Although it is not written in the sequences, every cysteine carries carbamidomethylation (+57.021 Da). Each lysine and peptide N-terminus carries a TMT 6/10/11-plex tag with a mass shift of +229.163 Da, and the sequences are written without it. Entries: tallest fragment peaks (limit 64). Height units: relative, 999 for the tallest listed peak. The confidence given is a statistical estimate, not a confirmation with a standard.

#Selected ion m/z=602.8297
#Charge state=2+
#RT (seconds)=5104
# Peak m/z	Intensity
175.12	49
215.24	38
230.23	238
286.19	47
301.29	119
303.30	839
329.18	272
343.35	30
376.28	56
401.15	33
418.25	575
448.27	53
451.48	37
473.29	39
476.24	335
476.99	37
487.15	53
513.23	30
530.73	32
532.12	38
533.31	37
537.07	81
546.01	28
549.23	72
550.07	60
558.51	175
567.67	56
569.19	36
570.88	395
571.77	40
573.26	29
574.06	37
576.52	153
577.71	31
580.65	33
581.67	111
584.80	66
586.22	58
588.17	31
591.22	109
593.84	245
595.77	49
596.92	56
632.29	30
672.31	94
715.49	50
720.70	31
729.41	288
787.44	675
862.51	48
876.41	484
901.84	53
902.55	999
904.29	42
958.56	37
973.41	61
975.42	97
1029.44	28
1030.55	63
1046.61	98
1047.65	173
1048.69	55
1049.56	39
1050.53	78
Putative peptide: VFPVDDAGR
Estimated confidence: high, 99%
Modified residues: only the fixed ones
Mass error: -0.2 ppm
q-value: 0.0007
Protein match: Uncharacterized protein (PAPYR_1760, A0ABQ8USZ1)
Residues: 1177-1185
Taxon: Paratrimastix pyriformis
Precursor neutral mass: 1203.645 Da
Peak identities:
mz,ion
175.12,y1+
286.19,y3-NH3+
301.29,a1+
303.30,y3+
329.18,b1+
401.15,y4-NH3+
418.25,y4+
448.27,a2+
476.24,b2+
573.26,b3+
593.84,p-H2O++
632.29,y6+
672.31,b4+
729.41,y7+
787.44,b5+
876.41,y8+
902.55,b6+
973.41,b7+
1030.55,b8+

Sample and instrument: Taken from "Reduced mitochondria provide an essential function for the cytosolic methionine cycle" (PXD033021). In terms of species, the sample is from Paratrimastix pyriformis. The sample: material: cells; tmt channels: differential centrifugation subcellular fractions (LOPIT). The protease used was trypsin. Run on Orbitrap Fusion, fragmented with CID. Low-resolution MS/MS; allow 0.5 m/z on fragment masses.